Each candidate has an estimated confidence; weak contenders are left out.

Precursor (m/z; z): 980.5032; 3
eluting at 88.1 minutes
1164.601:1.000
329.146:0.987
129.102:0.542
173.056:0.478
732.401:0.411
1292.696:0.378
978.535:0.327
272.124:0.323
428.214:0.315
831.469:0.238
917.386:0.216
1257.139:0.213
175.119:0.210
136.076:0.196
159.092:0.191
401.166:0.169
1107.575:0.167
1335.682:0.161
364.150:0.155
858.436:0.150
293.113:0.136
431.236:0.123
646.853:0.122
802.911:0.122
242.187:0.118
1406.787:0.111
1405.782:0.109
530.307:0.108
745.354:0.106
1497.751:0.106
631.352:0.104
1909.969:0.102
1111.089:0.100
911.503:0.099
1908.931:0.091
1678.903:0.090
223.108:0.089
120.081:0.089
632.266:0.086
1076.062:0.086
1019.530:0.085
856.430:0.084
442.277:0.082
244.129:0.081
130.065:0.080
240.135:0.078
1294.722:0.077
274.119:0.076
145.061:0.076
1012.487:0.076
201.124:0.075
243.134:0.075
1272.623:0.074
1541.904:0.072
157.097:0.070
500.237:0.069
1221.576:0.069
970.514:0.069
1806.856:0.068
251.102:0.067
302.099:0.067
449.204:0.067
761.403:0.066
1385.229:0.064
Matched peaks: 120.08 [imm. F], 129.10 [int(VG-CO)], 136.08 [imm. Y], 157.10 [int(VG)], 159.09 [imm. W], 175.12 [y1], 201.12 [int(VT)], 242.19 [int(LK)], 243.13 [a2], 244.13 [int(KD)], 274.12 [int(SW)], 293.11 [int(YE)], 364.15 [int(YEA)], 431.24 [y3], 449.20 [int(GVYE)], 530.31 [y4], 631.35 [y5], 646.85 [y11++], 732.40 [y6], 831.47 [y7], 978.54 [y8], 1107.58 [y9], 1111.09 [y19++], 1164.60 [y10], 1257.14 [y21++], 1292.70 [y11], 1405.78 [y12], 1406.79 [y12 iso1], 1678.90 [y14], 1908.93 [y16]
Top hit: (ac)-EVGVYEALKDDSWLKGEFVTTVQQR, probability 90%
Modifications: acetylation on the N-terminus; Theoretical neutral mass: 2938.4713 Da; Mass error: +5.6 ppm; Organism: Homo sapiens; Residues the ladder does not order: E1-V4, Y5-E6, A7-K9, S12-W13

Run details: Origin (species): Homo sapiens. The sample: clinical group: histologically normal; time: fetal; material: heart; extract: basic reversed-phase peptide fractionation; method: basic reversed-phase fractionation, LTQ Orbitrap Elite; fraction: 12. Digest: trypsin. The method of fragmentation was HCD.